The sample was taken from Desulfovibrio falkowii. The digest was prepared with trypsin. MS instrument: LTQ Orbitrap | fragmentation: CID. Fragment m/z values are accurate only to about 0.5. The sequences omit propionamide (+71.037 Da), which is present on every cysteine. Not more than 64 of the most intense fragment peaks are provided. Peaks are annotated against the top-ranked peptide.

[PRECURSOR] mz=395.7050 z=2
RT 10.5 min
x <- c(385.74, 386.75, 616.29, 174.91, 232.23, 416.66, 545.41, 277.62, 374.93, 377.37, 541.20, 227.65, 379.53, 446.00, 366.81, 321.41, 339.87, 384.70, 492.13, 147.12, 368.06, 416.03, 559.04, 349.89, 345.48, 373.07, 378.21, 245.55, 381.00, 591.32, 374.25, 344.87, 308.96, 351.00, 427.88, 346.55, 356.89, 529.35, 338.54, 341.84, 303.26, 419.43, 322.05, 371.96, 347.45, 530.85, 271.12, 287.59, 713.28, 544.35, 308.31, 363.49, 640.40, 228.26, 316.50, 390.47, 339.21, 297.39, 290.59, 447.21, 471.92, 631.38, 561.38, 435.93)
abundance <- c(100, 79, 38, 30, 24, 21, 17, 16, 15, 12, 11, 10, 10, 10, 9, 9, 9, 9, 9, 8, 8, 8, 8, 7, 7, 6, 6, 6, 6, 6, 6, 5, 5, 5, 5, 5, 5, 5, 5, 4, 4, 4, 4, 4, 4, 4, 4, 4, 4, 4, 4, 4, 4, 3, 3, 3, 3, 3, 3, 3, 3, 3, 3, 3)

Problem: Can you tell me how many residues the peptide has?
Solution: Length: 8 residues.

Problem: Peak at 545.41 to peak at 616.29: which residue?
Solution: They sit 70.88 apart, and that matches alanine (A) (residue mass 71.04).

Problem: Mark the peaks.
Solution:
616.29: y6
174.91: b2 or y1
232.23: y2
545.41: y5
374.93: b4
541.20: b6-H2O
446.00: b5
147.12: a2
416.03: y4
559.04: b6

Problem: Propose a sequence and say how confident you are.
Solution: SSAEALGR (prob. 0.99)

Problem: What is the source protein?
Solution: Substrate-binding domain-containing protein (Defa_04220, A0ABQ0E5D1), residues 124 to 131.